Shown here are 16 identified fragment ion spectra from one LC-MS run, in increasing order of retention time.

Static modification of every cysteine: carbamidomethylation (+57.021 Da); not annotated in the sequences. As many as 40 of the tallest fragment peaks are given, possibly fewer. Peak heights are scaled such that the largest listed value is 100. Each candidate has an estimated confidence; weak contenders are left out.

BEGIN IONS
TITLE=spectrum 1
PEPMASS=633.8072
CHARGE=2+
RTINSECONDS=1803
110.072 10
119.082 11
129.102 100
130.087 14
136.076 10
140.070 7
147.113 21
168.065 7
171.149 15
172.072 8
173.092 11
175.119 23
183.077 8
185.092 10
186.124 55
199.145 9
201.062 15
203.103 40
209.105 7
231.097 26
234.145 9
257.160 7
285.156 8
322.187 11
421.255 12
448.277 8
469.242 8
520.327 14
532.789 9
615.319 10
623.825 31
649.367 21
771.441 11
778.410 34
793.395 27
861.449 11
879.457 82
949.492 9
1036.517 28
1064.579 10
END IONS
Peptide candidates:
#1 TESGVSEESLTK (confidence 90%)
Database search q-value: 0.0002 | Protein: 12 kDa hemolymph protein e (Q7YWD4)
Peak annotations: y1-H2O 129.102; y1-NH3 130.087; y1 147.113; a2 203.103; b2 231.097; y4 448.277; y7 793.395; y9 949.492; y10 1036.517

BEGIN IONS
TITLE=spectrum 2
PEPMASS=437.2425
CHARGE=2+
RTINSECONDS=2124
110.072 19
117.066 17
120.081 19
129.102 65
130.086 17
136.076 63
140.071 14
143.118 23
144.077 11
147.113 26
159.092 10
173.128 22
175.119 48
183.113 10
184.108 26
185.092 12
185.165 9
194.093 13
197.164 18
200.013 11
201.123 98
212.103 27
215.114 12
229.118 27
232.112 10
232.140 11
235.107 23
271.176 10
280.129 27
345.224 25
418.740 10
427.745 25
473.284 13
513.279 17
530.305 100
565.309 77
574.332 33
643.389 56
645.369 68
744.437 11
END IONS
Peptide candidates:
#1 DLASQAIR (confidence 90%)
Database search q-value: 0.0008 | Protein: 3-hydroxyacyl-CoA dehydrogenase type-2 (GEV33_007265, A0A8J6LCI3)
Peak annotations: y1 175.119; a2 201.123; b2 229.118; y2-NH3 271.176; y5 574.332; y6 645.369

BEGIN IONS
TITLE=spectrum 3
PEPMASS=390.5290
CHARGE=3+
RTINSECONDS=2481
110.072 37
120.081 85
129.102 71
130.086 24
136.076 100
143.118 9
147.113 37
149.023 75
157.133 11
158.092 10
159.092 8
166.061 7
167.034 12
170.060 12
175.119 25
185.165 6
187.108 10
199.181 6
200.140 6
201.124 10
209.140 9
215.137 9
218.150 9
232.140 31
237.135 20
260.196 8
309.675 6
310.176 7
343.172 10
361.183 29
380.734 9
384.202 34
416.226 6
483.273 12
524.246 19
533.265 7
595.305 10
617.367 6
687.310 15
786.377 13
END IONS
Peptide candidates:
#1 FVHVYYEGR (confidence 99%)
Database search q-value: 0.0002 | Protein: peptidylprolyl isomerase (GEV33_012544, A0A8J6LEY9)
Peak annotations: immonium H 110.072; immonium F 120.081; immonium Y 136.076; y1-NH3 158.092; y1 175.119; VH-CO internal 209.140; y2 232.140; VH internal 237.135; y3-H2O 343.172; y3 361.183; b3 384.202; b4 483.273; y4 524.246; y5 687.310; y6 786.377

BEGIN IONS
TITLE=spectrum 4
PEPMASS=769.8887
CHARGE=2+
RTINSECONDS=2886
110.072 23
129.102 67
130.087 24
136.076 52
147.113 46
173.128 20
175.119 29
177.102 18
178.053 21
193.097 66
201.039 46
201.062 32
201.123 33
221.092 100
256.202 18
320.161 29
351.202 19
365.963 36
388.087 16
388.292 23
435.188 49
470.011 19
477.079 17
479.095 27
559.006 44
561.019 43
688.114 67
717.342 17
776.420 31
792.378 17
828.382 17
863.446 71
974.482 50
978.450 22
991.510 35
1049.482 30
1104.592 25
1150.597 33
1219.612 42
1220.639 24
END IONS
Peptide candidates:
#1 GYVDIQSGSEDKLK (confidence 99%)
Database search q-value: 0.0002 | Protein: Cathepsin L (GEV33_001815, A0A8J6HW89)
Peak annotations: y1-H2O 129.102; y1-NH3 130.087; immonium Y 136.076; y1 147.113; a2 193.097; b2 221.092; b3 320.161; y3 388.292; b4 435.188; y7 776.420; y8 863.446; y9-NH3 974.482; y9 991.510; y10 1104.592; y11 1219.612

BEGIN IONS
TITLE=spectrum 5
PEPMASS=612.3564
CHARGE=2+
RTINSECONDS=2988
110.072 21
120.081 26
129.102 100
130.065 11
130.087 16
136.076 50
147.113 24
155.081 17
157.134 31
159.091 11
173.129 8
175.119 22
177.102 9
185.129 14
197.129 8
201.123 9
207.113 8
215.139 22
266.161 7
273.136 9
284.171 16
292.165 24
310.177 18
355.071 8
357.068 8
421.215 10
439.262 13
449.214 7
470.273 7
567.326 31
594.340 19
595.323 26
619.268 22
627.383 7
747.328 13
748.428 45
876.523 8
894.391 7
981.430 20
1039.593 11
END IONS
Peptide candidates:
#1 AIYKPIVEYK (confidence 99%)
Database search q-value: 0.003 | Protein: Apolipophorin (GEV33_014302, A0A8J6LD42)
Peak annotations: y1-H2O 129.102; y1-NH3 130.087; immonium Y 136.076; y1 147.113; a2 157.134; b2 185.129; y2-H2O 292.165; y2 310.177; y3-H2O 421.215; y6 748.428; y7 876.523; y8 1039.593

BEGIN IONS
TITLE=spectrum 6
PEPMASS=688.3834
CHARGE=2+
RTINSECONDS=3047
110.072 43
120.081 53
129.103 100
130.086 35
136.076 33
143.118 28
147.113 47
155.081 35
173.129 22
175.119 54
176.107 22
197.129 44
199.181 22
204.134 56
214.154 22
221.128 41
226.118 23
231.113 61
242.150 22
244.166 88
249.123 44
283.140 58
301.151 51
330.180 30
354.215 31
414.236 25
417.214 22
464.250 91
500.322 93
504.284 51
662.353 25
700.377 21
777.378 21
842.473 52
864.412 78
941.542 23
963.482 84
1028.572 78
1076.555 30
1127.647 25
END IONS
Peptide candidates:
#1 FTVSVNVEPQKK (confidence 99%)
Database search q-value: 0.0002 | Protein: Beta-catenin-like protein 1 (GEV33_011969, A0A8J6HAG7)
Peak annotations: immonium F 120.081; y1-H2O 129.103; y1-NH3 130.086; y1 147.113; a2 221.128; b2-H2O 231.113; b2 249.123; SVN-H2O internal 283.140; SVN internal 301.151; b3-H2O 330.180; PQK internal 354.215; b4-H2O 417.214; y4 500.322; y7 842.473; y8 941.542; y9 1028.572; y10 1127.647

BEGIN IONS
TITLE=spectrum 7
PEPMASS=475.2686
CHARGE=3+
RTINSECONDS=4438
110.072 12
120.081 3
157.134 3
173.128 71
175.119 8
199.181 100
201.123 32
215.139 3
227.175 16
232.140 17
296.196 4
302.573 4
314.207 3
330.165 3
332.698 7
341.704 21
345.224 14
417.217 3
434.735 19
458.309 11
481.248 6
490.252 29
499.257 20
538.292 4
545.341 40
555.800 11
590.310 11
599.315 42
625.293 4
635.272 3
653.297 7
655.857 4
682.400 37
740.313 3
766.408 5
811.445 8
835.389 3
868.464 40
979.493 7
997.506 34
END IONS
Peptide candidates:
#1 LISLEGEHSIIGR (confidence 99%)
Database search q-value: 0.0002 | Protein: Superoxide dismutase [Cu-Zn] (A0A076G467)
Peak annotations: immonium H 110.072; IS-CO internal 173.128; y1 175.119; a2 199.181; IS internal 201.123; b2 227.175; y2 232.140; b3-H2O 296.196; b3 314.207; SLE internal 330.165; y6-H2O++ 332.698; y6++ 341.704; y3 345.224; y8++ 434.735; y4 458.309; y9-H2O++ 490.252; y9++ 499.257; y5 545.341; y10++ 555.800; y11-H2O++ 590.310; y11++ 599.315; y12++ 655.857; y6 682.400; y7 811.445; y8 868.464; y9-H2O 979.493; y9 997.506

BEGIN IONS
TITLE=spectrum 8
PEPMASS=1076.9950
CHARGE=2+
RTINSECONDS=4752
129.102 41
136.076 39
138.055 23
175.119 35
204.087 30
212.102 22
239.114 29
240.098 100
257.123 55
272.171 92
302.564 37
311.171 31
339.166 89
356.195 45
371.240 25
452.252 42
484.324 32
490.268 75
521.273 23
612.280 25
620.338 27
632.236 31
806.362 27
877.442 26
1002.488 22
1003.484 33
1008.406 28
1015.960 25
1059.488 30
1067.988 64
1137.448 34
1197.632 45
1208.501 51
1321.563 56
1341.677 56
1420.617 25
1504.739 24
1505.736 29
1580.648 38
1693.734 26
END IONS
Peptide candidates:
#1 QQYNDYGSGGGNEAEVLVPR (confidence 90%)
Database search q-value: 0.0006 | Protein: MADF domain-containing protein (GEV33_011004, A0A8J6HCC8)
Peak annotations: immonium Y 136.076; y1 175.119; b2-H2O 239.114; b2-NH3 240.098; b2 257.123; y2 272.171; y3 371.240; y4 484.324; b5-NH3 632.236; precursor-H2O++ 1067.988; y12 1197.632; y14 1341.677; y15 1504.739; y15 isotope 1505.736

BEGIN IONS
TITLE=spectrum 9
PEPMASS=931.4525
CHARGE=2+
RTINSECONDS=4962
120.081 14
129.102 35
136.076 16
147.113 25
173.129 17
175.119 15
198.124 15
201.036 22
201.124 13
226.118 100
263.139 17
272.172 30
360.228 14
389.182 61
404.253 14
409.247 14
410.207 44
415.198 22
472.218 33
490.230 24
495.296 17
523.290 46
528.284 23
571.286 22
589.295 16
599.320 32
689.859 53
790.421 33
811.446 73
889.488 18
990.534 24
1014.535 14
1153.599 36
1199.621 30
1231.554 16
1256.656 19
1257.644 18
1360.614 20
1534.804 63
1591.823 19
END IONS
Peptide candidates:
#1 SLADEERMDALENQLK (confidence 90%)
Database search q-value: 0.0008 | Protein: Tropomyosin (GEV33_004513, A0A8J6HQ45)
Peak annotations: y1-H2O 129.102; y1 147.113; a2 173.129; b2 201.124; y10-H2O 1199.621; b11 1231.554; b12 1360.614

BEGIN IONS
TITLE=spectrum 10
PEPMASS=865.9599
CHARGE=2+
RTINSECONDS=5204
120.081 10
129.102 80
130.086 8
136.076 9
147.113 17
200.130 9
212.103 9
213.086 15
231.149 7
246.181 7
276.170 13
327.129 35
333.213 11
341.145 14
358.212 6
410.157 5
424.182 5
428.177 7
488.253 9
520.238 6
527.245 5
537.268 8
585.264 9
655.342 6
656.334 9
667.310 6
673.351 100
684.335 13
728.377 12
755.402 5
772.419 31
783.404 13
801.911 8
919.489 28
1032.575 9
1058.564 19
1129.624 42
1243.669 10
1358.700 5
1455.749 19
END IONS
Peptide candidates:
#1 KFPDNPLFVPNESVK (confidence 99%)
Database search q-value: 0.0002 | Protein: 3-hydroxyacyl-CoA dehydrogenase (GEV33_005466, A0A8J6LDV3)
Peak annotations: immonium F 120.081; y1-H2O 129.102; y1-NH3 130.086; y1 147.113; NP internal 212.103; PD internal 213.086; y2 246.181; b2 276.170; PDN internal 327.129; y3 333.213; PNE internal 341.145; PLF internal 358.212; PDNP internal 424.182; PNES internal 428.177; b4 488.253; PNESV internal 527.245; PDNPL internal 537.268; b5-NH3 585.264; y6-H2O 655.342; y6 673.351; PDNPLF internal 684.335; y13++ 728.377; y7 772.419; y14++ 801.911; y8 919.489; y9 1032.575; b9 1058.564; y10 1129.624; y11 1243.669; y12 1358.700; y13 1455.749

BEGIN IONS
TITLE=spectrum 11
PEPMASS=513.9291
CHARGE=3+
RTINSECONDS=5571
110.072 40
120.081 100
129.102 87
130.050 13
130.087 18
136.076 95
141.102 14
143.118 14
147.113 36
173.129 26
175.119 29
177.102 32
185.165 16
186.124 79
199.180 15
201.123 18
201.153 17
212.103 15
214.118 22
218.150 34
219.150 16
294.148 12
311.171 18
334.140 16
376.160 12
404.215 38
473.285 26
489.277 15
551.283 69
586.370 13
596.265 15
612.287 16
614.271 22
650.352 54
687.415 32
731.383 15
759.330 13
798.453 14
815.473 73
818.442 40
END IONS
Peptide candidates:
#1 NPVSDTYIVFGEAK (confidence 99%)
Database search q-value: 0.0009 | Protein: NAC-A/B domain-containing protein (GEV33_013183, A0A8J6H7E5)
Peak annotations: immonium F 120.081; y1-H2O 129.102; y1-NH3 130.087; immonium Y 136.076; y1 147.113; y2-NH3 201.123; b2 212.103; y2 218.150; b3-NH3 294.148; b3 311.171; FGE internal 334.140; y4 404.215; y5 551.283; b6-H2O 596.265; y6 650.352; b7-H2O 759.330

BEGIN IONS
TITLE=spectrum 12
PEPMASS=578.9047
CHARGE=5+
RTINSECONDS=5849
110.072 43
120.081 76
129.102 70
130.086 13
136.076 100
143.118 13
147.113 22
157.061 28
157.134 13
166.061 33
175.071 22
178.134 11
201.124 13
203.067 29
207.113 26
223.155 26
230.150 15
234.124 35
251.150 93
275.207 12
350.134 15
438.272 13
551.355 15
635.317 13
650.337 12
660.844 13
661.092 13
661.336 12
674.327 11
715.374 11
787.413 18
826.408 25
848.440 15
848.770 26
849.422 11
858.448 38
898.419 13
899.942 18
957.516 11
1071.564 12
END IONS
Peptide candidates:
#1 LHPSALEHFETSLRDPAFYQLYKK (confidence 90%)
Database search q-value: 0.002
Peak annotations: immonium H 110.072; immonium F 120.081; y1-H2O 129.102; y1-NH3 130.086; immonium Y 136.076; y1 147.113; SL internal 201.124; a2 223.155; b2 251.150; y2 275.207; y3 438.272; y4 551.355; PSALEH internal 635.317; y21+++ 848.440; y21+++ isotope 848.770

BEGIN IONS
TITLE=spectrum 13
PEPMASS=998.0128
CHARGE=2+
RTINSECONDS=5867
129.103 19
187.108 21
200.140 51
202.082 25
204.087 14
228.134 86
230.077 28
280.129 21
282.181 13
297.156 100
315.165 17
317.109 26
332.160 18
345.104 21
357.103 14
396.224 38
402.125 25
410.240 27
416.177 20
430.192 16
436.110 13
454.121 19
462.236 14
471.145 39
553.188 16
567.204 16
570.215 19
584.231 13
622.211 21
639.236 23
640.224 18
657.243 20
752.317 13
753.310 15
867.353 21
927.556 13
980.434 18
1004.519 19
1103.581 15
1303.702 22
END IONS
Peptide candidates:
#1 NSDIYVSLVSYTHQVAAK (confidence 90%)
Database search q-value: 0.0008 | Protein: Rab GDP dissociation inhibitor (GEV33_008900, A0A8J6LHR8)
Peak annotations: y1-H2O 129.103; y2-H2O 200.140; b2 202.082; b3 317.109; b4 430.192; y9 1004.519; y10 1103.581; y12 1303.702

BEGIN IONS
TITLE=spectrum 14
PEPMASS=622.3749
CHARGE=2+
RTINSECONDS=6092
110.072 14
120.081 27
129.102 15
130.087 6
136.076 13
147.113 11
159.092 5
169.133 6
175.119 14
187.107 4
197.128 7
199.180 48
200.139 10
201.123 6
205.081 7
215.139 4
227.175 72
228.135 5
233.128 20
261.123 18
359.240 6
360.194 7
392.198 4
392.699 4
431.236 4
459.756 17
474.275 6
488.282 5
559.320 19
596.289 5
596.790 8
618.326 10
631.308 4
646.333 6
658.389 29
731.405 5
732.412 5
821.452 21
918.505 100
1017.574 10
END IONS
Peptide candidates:
#1 LLVPYVAEAIR (confidence 99%)
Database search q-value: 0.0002 | Protein: 3-hydroxyacyl-CoA dehydrogenase (GEV33_005466, A0A8J6LDV3)
Peak annotations: immonium Y 136.076; VP-CO internal 169.133; y1 175.119; VP internal 197.128; a2 199.180; b2 227.175; PY-CO internal 233.128; PY internal 261.123; y3 359.240; VPY internal 360.194; y8++ 459.756; y4 488.282; y5 559.320; PYVAEA internal 631.308; y6 658.389; y7 821.452; y8 918.505; y9 1017.574

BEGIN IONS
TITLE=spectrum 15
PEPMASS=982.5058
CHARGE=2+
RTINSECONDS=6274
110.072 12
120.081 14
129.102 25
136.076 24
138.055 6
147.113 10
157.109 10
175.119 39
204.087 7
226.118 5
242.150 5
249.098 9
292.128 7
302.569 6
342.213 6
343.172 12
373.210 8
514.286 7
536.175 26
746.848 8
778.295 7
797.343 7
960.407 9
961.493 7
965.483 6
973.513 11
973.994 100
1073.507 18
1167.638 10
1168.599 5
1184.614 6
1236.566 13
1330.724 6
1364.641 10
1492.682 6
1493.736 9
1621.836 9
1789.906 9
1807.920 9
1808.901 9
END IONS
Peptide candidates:
#1 RGEQYYYLYQQLLAR (confidence 99%)
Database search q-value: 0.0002 | Protein: Uncharacterized protein (GEV33_011200, A0A8J6HC23)
Peak annotations: immonium Y 136.076; y1-H2O 157.109; y1 175.119; QL internal 242.150; QY internal 292.128; y3-NH3 342.213; b3 343.172; b11++ 746.848; b6 797.343; b7 960.407; precursor-H2O++ 973.513; precursor-NH3++ 973.994; b8 1073.507; y9 1167.638; b9 1236.566; y10 1330.724; b10 1364.641; b11 1492.682; y12 1621.836; b14 1789.906; y14 1807.920

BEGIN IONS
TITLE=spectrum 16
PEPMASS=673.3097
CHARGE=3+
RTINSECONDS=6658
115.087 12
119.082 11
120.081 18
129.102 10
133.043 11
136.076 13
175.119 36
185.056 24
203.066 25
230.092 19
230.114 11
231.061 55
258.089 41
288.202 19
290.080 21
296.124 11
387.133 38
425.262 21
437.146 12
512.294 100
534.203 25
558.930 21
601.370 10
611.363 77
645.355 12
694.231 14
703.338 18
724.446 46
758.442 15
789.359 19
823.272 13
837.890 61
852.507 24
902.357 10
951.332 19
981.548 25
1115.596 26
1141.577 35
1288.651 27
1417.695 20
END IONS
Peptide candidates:
#1 DDLPCEFCEQLVSHLR (confidence 99%)
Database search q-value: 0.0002 | Protein: Saposin (GEV33_010019, A0A8J6HE80)
Peak annotations: immonium F 120.081; immonium C(cam) 133.043; y1 175.119; a2 203.066; b2 231.061; PC internal 258.089; y2 288.202; CE internal 290.080; PCE internal 387.133; y3 425.262; CEF internal 437.146; y4 512.294; PCEF internal 534.203; y13+++ 558.930; y5 611.363; PCEFC internal 694.231; y6 724.446; y12++ 789.359; PCEFCE internal 823.272; y13++ 837.890; y7 852.507; y8 981.548; y9 1141.577; y10 1288.651; y11 1417.695

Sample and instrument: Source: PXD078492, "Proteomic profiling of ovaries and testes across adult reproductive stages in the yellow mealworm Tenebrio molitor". Organism: Tenebrio molitor. Sample details: material: ovary; time: 1 days post-eclosion. Protein digestion was performed with trypsin. Run on Q Exactive HF, fragmented with HCD.